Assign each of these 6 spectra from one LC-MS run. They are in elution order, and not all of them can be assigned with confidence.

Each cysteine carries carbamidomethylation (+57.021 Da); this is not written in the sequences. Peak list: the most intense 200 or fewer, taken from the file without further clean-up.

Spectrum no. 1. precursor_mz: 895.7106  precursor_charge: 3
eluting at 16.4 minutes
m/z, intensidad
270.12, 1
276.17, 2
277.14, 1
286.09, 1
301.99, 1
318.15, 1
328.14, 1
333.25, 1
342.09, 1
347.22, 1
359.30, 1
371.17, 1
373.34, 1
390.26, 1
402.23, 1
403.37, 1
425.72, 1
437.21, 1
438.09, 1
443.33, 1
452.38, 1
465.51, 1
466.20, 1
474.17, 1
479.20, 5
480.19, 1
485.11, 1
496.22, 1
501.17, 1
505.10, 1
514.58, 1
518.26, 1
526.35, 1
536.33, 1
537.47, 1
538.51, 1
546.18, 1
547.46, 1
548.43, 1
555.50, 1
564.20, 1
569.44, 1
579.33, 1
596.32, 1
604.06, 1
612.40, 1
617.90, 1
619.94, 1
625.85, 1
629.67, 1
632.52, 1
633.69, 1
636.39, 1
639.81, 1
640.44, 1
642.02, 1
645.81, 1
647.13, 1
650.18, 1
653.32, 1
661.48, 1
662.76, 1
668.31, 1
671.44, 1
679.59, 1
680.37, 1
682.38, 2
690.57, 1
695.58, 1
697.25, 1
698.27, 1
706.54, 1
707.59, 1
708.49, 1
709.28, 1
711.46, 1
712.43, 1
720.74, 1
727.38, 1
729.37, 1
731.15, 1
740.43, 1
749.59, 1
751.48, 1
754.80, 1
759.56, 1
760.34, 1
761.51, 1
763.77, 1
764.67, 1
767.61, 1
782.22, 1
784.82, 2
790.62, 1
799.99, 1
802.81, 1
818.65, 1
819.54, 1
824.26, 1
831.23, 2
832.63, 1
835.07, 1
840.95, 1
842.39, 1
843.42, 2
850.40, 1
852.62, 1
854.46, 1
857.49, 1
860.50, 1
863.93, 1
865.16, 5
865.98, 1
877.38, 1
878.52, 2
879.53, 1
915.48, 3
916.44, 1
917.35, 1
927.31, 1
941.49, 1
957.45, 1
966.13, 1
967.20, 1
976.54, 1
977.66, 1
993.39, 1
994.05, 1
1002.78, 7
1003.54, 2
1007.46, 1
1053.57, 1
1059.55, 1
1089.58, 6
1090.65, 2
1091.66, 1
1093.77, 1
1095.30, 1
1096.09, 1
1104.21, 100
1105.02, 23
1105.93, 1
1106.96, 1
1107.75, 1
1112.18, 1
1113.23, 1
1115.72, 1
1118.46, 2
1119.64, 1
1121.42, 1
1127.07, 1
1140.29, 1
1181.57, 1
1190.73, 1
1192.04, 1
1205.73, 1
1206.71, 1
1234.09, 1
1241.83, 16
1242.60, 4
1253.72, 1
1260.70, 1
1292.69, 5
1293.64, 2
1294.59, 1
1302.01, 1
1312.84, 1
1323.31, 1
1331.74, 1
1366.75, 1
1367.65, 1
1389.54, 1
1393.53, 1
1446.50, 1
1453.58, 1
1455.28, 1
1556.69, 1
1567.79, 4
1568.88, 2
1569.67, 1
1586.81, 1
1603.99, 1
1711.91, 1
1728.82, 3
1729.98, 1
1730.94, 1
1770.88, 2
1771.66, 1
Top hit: unknown

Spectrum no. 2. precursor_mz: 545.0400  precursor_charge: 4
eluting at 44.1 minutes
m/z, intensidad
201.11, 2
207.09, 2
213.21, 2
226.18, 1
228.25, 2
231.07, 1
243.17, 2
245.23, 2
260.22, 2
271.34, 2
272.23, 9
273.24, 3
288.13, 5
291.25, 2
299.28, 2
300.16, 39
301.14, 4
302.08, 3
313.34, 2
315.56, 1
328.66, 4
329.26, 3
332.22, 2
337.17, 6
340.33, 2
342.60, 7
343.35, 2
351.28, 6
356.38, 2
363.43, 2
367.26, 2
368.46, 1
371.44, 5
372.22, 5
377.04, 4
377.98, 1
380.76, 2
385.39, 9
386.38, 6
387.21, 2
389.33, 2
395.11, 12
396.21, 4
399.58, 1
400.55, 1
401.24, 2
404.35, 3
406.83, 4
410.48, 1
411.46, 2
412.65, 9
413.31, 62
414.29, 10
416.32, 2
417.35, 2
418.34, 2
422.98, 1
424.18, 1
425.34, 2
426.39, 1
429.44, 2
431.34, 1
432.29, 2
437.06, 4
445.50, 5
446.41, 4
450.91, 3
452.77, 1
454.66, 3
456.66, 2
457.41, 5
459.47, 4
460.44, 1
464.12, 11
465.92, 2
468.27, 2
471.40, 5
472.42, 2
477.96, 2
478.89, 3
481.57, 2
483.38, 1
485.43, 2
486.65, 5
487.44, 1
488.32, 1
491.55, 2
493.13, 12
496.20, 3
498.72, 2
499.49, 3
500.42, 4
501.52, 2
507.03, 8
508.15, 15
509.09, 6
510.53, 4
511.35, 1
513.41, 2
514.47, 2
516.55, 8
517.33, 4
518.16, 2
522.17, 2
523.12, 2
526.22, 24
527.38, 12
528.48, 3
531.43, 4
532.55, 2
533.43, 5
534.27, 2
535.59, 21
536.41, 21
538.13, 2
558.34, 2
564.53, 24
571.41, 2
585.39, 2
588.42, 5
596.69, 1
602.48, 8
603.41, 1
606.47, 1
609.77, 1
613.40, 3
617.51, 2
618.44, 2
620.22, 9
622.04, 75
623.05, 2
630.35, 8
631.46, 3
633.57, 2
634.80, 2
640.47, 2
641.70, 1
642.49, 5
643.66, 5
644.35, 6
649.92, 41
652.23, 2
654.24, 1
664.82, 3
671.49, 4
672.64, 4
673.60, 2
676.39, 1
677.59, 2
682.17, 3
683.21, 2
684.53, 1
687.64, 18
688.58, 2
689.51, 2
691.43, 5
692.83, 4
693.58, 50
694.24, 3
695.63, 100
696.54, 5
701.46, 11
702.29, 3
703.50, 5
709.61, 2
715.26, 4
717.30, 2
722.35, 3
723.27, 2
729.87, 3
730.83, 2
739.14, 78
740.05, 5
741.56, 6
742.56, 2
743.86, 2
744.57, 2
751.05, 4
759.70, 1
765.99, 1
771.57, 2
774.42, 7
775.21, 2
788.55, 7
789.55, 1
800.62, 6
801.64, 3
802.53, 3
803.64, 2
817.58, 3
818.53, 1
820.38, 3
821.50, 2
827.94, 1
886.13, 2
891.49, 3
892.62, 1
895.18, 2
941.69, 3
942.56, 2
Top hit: VMRENASFDINRILEIEK (prob. 0.95)
What each peak is:
395.11	b7²⁺
464.12	y11³⁺
493.13	y12³⁺
508.15	y8²⁺
526.22	b9²⁺
564.53	y9²⁺
622.04	y10²⁺
649.92	y16³⁺
693.58	y17³⁺
695.63	y11²⁺
701.46	b6
702.29	b6 isotope
739.14	y12²⁺

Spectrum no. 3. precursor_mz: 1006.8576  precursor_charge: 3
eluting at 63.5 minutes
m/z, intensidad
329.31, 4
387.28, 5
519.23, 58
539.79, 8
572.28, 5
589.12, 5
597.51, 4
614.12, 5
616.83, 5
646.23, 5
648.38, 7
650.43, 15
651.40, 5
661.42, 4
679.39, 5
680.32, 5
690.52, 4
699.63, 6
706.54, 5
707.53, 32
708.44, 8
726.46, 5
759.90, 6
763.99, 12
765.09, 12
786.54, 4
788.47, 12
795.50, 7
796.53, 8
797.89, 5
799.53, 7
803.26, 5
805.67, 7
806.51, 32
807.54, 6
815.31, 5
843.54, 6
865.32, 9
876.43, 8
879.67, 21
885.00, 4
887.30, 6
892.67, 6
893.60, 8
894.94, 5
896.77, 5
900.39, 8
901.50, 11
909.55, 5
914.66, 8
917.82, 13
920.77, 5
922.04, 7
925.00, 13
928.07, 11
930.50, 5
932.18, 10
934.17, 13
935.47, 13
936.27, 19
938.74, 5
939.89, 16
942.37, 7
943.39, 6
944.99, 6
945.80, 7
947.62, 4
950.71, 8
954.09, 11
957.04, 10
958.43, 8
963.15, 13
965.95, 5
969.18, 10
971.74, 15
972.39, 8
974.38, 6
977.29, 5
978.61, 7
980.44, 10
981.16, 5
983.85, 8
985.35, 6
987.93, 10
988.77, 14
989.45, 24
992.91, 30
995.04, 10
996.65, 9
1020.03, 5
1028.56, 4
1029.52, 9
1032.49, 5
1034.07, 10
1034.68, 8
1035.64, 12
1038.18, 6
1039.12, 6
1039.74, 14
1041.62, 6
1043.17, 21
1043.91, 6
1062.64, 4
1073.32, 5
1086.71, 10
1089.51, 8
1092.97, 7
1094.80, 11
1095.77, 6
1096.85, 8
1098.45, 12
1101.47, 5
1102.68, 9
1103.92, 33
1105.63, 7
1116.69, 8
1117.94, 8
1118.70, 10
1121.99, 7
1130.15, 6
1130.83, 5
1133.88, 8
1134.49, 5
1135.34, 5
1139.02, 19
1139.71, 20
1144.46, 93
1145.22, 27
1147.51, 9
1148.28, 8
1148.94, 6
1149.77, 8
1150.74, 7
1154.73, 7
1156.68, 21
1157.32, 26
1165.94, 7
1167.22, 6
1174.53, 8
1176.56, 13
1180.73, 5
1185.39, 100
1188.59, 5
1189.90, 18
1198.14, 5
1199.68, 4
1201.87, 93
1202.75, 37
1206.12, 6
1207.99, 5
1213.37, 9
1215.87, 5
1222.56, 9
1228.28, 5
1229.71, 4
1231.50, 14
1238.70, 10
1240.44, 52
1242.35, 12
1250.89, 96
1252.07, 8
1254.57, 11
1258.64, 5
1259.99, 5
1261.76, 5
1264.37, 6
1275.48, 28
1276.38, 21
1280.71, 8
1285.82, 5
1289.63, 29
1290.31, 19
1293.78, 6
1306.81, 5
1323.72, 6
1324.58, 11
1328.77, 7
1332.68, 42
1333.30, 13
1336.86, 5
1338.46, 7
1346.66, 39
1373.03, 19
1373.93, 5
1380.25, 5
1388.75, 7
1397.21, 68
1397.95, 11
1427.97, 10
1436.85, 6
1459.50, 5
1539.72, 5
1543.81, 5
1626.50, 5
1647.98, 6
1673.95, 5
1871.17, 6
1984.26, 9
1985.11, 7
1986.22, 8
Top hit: unidentified

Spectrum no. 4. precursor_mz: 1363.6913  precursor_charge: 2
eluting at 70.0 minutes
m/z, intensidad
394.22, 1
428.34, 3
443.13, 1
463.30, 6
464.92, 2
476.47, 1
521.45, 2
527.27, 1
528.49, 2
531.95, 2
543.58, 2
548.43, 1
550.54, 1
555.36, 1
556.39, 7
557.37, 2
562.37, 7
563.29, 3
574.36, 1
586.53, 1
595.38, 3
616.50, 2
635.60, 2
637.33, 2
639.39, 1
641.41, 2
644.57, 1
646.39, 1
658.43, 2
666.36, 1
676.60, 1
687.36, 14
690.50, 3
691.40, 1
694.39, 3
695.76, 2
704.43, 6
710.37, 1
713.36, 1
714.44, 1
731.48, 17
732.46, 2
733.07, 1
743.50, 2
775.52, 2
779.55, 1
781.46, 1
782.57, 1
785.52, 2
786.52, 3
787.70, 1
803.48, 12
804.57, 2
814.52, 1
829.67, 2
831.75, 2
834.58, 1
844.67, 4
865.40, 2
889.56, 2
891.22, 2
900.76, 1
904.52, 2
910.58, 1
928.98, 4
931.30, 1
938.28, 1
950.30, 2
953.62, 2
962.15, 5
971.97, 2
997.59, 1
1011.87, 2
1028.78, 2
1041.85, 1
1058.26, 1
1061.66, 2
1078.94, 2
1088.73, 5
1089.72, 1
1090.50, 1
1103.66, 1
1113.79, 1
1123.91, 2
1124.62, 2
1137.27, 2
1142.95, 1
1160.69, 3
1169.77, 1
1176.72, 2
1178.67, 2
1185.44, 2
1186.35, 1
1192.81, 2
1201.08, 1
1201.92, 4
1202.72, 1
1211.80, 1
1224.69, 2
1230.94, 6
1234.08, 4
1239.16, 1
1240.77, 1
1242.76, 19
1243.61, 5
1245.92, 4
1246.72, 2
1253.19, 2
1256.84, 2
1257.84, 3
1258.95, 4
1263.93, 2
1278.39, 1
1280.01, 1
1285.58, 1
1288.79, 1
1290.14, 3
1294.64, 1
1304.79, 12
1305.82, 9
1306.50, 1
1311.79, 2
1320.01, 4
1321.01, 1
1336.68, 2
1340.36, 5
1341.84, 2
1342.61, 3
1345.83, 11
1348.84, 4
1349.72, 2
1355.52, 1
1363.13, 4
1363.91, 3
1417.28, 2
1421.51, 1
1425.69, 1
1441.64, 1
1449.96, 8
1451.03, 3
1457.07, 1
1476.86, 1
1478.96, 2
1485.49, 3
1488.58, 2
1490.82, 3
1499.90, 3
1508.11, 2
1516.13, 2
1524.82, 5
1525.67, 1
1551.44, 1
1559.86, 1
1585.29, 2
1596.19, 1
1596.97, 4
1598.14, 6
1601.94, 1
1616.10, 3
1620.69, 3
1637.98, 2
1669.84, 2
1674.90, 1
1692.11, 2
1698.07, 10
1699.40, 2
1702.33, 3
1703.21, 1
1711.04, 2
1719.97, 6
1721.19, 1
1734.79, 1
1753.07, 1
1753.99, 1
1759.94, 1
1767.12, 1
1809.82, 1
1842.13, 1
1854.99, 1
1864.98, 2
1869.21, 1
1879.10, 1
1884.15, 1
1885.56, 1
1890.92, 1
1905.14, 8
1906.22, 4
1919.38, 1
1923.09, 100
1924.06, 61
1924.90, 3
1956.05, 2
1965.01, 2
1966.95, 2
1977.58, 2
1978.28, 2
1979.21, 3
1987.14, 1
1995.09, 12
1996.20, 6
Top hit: no reliable match

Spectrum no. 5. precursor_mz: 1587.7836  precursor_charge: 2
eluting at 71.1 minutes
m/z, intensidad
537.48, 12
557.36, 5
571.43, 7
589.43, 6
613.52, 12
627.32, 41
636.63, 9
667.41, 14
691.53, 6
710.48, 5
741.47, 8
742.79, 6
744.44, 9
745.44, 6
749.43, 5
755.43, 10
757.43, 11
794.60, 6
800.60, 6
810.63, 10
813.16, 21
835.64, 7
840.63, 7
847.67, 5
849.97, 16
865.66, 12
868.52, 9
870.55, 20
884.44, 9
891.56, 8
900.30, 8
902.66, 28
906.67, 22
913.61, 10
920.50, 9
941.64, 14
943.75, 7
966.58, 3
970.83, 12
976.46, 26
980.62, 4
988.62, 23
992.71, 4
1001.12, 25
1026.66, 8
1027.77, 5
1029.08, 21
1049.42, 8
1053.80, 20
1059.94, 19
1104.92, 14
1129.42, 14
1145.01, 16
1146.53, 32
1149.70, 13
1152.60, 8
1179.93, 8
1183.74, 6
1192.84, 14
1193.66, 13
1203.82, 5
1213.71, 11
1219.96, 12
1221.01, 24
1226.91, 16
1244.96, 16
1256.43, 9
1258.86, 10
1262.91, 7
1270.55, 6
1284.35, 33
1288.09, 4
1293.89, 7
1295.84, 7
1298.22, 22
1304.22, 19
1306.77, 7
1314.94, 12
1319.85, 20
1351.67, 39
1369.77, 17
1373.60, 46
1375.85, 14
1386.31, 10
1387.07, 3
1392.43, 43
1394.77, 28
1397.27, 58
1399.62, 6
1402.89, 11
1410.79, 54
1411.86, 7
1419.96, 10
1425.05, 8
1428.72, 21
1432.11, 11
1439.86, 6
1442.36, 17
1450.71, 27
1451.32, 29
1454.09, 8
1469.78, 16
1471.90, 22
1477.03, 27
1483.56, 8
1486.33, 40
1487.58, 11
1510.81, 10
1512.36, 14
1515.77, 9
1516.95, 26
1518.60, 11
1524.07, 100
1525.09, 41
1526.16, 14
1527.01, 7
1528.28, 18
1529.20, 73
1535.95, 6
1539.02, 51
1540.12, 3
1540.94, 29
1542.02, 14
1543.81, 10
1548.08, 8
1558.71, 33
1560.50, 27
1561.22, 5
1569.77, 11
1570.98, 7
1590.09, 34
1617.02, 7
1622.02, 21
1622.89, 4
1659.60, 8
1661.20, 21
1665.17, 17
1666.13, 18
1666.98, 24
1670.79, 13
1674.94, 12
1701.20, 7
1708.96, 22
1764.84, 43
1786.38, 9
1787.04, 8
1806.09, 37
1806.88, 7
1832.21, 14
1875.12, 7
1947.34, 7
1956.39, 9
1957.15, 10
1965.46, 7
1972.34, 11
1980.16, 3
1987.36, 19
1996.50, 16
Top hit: none found

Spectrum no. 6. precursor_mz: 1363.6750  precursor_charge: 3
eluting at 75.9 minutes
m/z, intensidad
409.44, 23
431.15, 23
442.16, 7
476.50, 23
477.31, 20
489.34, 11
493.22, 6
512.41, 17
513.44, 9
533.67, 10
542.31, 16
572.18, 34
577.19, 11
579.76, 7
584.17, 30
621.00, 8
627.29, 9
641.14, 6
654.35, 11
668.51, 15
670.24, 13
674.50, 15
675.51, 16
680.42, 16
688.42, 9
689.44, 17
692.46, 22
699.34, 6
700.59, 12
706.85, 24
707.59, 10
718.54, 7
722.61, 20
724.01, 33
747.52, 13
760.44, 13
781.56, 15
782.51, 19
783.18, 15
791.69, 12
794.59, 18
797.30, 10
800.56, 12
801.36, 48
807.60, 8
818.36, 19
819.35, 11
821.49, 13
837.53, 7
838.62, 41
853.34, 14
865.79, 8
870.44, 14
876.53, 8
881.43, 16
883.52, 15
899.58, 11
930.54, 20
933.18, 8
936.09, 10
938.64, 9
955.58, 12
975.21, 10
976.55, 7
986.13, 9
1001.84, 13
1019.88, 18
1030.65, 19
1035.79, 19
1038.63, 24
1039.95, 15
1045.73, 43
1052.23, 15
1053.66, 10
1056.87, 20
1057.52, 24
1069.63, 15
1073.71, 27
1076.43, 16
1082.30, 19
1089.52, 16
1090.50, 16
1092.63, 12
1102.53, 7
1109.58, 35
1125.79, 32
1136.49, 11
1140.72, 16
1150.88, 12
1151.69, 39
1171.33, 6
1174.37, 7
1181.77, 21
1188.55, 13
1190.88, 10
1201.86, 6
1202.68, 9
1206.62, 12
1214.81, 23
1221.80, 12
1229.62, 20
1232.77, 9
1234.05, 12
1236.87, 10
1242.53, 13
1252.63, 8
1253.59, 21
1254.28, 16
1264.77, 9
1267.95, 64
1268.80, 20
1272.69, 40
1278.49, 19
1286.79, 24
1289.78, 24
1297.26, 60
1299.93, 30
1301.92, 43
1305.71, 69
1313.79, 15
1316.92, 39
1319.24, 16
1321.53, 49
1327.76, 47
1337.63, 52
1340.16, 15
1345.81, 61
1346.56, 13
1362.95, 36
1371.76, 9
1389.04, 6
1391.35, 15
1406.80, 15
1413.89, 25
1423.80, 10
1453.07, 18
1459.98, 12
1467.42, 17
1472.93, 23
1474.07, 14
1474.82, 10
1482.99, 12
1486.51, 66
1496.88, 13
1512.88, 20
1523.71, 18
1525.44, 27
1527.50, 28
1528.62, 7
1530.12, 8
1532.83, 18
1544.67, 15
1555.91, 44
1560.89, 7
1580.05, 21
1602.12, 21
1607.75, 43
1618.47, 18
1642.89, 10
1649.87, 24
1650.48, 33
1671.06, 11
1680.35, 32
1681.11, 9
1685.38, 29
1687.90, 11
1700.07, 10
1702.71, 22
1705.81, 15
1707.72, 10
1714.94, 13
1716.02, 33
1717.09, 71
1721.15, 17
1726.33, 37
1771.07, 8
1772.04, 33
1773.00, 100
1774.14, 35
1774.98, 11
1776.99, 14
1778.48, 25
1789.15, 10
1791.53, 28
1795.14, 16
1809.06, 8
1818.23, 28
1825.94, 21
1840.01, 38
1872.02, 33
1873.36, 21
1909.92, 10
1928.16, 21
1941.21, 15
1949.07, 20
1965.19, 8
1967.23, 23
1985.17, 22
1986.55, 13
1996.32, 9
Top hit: no reliable match

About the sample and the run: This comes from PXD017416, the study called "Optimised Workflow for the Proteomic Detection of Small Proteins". Species sampled: Bacillus subtilis subsp. subtilis str. 168. Experimental condition: strain: 168 trp+; material: cells (intracellular proteins); extract: Lys-C digest; method: LTQ Orbitrap Elite, CID. Precursor fragmentation: CID. MS2 resolution: low (0.5 m/z tolerance).